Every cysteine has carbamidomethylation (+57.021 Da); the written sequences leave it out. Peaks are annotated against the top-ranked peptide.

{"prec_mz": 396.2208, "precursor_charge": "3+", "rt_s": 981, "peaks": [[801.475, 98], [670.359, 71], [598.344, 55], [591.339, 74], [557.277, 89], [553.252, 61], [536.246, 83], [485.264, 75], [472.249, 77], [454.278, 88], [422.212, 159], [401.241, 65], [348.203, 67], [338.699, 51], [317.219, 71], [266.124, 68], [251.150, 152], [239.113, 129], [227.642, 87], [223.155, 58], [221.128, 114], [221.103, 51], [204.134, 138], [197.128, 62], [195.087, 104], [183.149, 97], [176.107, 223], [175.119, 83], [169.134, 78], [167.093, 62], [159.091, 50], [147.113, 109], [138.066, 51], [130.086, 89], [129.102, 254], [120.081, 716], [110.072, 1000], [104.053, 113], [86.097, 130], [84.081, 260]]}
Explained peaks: 110.07 is immonium H, 120.08 is immonium F, 84.08 is immonium K-NH3, 129.10 is y1-H2O+, 251.15 is LH internal, 204.13 is y2+, 86.10 is immonium L/I, 239.11 is TH internal, 221.13 is a2+, 147.11 is y1+, 801.48 is y7+, 130.09 is y1-NH3+, 454.28 is y4+, 227.64 is y4++, 485.26 is HPLH internal, 591.34 is y5+, 317.22 is y3+, 348.20 is HPL internal, 401.24 is y7++, 223.16 is LH-CO internal, 598.34 is PLHHL internal, 221.10 is TH-H2O internal
ID: FTHPLHHLGK [99%]
Chemical formula: C56H83N17O12
Theoretical neutral mass: 1185.6407 Da
Share of listed intensity explained: 71%
Backbone bonds with an ion: 6 of 9

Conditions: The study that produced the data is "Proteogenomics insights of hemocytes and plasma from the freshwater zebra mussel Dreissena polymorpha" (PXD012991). Sampled organism(s): Dreissena polymorpha. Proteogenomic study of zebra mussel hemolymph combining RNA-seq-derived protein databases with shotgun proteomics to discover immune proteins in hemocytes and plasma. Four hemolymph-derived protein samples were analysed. Cleaved with trypsin. The mass spectrometer used for acquisition was Q Exactive.